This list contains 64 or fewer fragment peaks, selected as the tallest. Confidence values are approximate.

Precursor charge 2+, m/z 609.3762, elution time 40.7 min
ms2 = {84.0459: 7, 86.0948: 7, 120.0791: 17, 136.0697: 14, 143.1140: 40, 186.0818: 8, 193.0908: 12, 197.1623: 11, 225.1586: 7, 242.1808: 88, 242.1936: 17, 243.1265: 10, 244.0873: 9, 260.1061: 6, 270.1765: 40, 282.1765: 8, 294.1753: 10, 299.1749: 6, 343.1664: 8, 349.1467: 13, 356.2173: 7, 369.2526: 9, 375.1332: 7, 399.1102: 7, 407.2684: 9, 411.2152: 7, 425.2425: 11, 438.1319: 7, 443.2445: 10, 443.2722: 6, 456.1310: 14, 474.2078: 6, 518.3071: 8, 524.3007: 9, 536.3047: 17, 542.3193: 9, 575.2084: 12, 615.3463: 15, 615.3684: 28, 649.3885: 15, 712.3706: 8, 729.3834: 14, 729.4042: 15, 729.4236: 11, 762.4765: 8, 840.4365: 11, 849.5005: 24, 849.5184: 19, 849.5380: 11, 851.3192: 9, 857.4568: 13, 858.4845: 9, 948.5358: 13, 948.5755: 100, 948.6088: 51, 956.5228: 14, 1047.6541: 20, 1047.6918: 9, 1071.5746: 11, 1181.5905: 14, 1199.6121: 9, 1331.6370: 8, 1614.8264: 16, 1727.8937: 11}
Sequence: (+57.02)-IVVSILEIFK, 80%
Observed mass: 1216.738 Da
Labelled peaks:
y8 948.5755
a2 242.1808
a1 143.1140
b2 270.1765
y7 849.5005
y9 1047.6541
imm. F 120.0791
y4 536.3047
y5 649.3885
y7(2+) 425.2425
y2 294.1753
internal SILE 443.2445
b3 369.2526
y3 407.2684
y4-H2O 518.3071
y6 762.4765
internal ILE 356.2173
imm. L/I 86.0948
imm. E-H2O 84.0459

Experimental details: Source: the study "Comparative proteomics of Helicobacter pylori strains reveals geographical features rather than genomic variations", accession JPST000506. Conditions of this sample: organism: Helicobacter pylori. Digest: trypsin.